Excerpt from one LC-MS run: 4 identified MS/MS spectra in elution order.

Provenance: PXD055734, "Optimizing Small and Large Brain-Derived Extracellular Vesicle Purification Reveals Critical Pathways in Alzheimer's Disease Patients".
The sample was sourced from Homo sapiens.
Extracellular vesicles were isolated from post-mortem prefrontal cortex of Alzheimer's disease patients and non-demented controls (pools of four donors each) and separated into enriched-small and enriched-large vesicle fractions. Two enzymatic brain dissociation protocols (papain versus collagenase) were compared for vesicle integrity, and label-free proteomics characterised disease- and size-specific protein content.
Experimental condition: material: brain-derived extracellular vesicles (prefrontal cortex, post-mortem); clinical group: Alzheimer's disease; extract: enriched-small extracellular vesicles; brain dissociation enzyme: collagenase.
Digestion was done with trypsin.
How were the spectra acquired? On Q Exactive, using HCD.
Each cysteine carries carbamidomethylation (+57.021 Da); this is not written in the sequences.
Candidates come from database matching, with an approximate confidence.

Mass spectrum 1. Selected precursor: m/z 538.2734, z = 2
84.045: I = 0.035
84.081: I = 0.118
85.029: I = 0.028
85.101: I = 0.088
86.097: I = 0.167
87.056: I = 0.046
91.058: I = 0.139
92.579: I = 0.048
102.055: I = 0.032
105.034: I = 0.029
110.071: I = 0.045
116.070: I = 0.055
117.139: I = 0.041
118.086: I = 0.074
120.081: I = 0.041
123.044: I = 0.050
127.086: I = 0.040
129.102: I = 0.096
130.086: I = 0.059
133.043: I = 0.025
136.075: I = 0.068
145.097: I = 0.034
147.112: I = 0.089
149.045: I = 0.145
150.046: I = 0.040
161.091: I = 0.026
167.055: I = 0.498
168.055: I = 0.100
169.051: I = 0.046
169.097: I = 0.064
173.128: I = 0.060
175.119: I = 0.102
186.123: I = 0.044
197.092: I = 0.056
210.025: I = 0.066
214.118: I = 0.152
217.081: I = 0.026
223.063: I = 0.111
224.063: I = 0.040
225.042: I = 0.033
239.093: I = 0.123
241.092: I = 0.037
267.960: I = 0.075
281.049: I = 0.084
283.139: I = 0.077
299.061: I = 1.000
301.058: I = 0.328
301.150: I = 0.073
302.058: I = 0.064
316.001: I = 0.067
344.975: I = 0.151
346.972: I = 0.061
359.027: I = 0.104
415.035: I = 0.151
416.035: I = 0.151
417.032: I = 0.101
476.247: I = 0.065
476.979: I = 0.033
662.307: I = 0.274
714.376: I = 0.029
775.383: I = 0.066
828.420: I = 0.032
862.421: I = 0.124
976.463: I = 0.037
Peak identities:
mz,ion
662.31,y(6)
86.10,imm(L/I)
214.12,b(2)
862.42,y(8)
175.12,y(1)
283.14,b(3)-18
301.15,b(3)
775.38,y(7)
476.25,y(4)
197.09,b(2)-17
87.06,imm(N)
186.12,a(2)
976.46,y(9)
84.05,imm(E-18)
102.06,imm(E)
Likeliest peptide: VNSLGETAER [99%]
Elemental formula: C43H74N14O18
Calculated mass: 1074.5306 Da
Bonds covered: 6 of 9
Source protein: Spectrin alpha chain, non-erythrocytic 1 (SPTAN1, Q13813)

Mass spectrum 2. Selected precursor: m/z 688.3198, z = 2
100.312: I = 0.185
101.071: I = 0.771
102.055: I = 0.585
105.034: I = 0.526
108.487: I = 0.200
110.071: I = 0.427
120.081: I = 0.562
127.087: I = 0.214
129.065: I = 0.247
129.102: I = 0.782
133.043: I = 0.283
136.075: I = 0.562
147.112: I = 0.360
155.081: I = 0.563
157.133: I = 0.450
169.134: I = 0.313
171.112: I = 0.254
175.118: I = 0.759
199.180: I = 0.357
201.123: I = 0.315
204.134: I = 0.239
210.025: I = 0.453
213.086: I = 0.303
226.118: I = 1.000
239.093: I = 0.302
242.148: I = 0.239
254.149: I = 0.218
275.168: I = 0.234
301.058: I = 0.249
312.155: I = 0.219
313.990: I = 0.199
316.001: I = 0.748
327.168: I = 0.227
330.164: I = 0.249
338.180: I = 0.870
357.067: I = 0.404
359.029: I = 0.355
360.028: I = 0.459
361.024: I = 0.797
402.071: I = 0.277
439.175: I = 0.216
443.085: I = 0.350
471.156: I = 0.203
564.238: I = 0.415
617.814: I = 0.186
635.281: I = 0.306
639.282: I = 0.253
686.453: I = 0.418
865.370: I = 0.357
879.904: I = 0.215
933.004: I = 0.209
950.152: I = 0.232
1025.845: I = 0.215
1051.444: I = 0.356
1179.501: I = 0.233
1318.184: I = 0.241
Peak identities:
mz,ion
129.10,y(1)-18
101.07,imm(Q)
102.06,imm(E)
564.24,y(4)
147.11,y(1)
865.37,y(7)
1051.44,y(8)
169.13,a(2)
635.28,y(5)
133.04,imm(C(cam))
275.17,y(2)
1179.50,y(10)
254.15,b(3)
Likeliest peptide: VPGAWTEACEQK [90%]
Elemental formula: C59H90N16O20S
Calculated mass: 1374.6238 Da
Bonds covered: 8 of 11
Source protein: Cytosolic 10-formyltetrahydrofolate dehydrogenase (ALDH1L1, O75891)

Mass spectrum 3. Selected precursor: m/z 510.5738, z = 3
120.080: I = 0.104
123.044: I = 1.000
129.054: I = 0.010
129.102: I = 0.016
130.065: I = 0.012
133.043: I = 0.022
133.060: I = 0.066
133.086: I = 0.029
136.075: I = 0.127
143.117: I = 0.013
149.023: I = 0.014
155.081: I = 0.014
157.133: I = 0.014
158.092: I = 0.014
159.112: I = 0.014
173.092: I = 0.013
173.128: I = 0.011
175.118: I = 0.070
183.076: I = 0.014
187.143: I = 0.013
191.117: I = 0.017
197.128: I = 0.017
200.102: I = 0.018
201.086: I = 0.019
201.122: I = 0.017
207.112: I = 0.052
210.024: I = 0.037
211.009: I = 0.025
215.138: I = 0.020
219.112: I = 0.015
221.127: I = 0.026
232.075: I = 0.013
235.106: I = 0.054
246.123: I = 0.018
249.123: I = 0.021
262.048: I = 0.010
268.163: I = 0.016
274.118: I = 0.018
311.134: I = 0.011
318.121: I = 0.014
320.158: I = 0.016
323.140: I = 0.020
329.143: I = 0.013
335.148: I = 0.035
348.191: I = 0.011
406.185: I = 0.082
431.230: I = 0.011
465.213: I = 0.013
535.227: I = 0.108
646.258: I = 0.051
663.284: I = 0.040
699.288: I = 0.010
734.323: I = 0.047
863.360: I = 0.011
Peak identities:
mz,ion
136.08,imm(Y)
535.23,y(4)
120.08,imm(F)
406.19,y(3)
175.12,y(1)
235.11,b(2)
207.11,a(2)
646.26,y(5)-17
734.32,y(6)
663.28,y(5)
335.15,y(2)
133.04,imm(C(cam))
323.14,y(5)-18(2+)
320.16,TFA internal
318.12,y(2)-17
158.09,y(1)-17
329.14,EAQ internal
348.19,b(3)
431.23,b(4)-18
311.13,EAQ-18 internal
863.36,y(7)
Likeliest peptide: YALTFAEAQEACR [99%]
Elemental formula: C66H100N18O22S
Calculated mass: 1528.6980 Da
Bonds covered: 9 of 12
Source protein: Neurocan core protein (NCAN, O14594)

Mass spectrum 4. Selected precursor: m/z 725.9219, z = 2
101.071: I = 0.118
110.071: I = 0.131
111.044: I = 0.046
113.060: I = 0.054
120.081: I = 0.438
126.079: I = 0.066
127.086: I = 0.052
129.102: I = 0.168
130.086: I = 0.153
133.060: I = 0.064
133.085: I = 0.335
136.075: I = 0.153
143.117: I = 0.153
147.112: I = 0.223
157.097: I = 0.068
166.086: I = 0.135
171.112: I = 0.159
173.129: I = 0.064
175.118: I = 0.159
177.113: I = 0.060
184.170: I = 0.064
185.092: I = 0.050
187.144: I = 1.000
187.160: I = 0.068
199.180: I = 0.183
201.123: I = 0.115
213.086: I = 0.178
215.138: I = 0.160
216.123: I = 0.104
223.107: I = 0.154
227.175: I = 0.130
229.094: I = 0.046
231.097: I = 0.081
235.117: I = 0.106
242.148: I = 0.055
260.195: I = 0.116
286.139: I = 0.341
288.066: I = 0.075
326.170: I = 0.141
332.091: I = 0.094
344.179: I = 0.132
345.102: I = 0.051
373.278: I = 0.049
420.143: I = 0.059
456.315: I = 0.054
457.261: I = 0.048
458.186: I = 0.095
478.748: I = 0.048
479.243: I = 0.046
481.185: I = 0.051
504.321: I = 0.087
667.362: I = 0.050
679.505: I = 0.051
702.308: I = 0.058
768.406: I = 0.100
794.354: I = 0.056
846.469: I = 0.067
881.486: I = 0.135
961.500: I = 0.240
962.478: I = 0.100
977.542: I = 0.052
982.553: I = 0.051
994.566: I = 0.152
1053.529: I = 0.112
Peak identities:
mz,ion
213.09,b(2)-18
175.12,y(1)
994.57,y(9)
326.17,b(3)-18
881.49,y(8)
344.18,b(3)
110.07,imm(H)
768.41,y(7)
231.10,b(2)
977.54,y(9)-17
667.36,y(6)
457.26,b(4)
Likeliest peptide: ETLILITNGLHAR [99%]
Elemental formula: C64H111N19O19
Calculated mass: 1449.8304 Da
Bonds covered: 7 of 12
Source protein: Hyaluronan and proteoglycan link protein 2 (HAPLN2, Q9GZV7)